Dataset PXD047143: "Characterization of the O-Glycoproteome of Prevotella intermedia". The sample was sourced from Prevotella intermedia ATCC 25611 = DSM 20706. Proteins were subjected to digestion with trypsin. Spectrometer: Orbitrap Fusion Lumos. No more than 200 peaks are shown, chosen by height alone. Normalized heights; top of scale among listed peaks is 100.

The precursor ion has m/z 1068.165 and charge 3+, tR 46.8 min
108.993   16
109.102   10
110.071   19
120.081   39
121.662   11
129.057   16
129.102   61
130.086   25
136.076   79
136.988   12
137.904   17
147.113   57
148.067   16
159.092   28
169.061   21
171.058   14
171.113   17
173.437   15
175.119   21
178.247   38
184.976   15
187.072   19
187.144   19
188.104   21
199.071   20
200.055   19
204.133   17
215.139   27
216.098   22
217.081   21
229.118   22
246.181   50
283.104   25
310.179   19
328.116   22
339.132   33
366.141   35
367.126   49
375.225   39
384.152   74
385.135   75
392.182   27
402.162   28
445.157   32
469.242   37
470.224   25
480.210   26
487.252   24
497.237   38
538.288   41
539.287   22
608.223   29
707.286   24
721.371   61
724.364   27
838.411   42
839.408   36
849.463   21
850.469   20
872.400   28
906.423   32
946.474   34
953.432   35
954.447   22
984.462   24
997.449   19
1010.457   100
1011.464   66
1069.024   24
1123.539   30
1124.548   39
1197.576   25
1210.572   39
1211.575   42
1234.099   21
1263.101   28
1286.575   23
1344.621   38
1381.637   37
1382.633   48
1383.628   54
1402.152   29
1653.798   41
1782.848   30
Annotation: 147.113 y1 +K | 246.181 y2 +V | 375.225 y3 +E | 538.288 y4 +Y | 724.364 y5 +W | 838.411 y6 +N | 953.432 y7 +D | 1010.457 y8 +G | 1123.539 y9 +I | 1210.572 y10 +S | 1382.633 y12 +GN[Deamidated] | 1653.798 y15 +GTL | 1782.848 y16 +E | 1263.101 y23²⁺ | 1344.621 y24²⁺ +Y | 187.072 b2 +EG | 402.162 b4 +NT | 129.102 y1-H2O | 130.086 y1-NH3 | 169.061 b2-H2O | 283.104 b3-H2O | 384.152 b4-H2O | 385.135 b4-NH3 | 497.237 b5-H2O | 171.113 int. LG | 187.144 int. TI-CO | 188.104 int. NT-CO | 215.139 int. TI | 216.098 int. NT | 229.118 int. EV | 392.182 int. IYD | 445.157 int. DAEE | 136.076 imm. Y | 159.092 imm. W | 539.287 y4 M+1 | 839.408 y6 M+1 | 1011.464 y8 M+1 | 1124.548 y9 M+1 | 1211.575 y10 M+1 | 1383.628 y12 M+1
Possible peptides:
1. EGNTIYDAEEVKAEGTLGN[Deamidated]SIGDNWYEVK, strong, 85%
PTMs: deamidation on N19; Formula: C139H208N34O53; Calculated mass: 3201.4626 Da; Explained intensity: 59%; Cleavages seen: 17 of 28; Protein match: Uncharacterized protein (PI172_0346, A0AAD1F6D8); Organism: Prevotella intermedia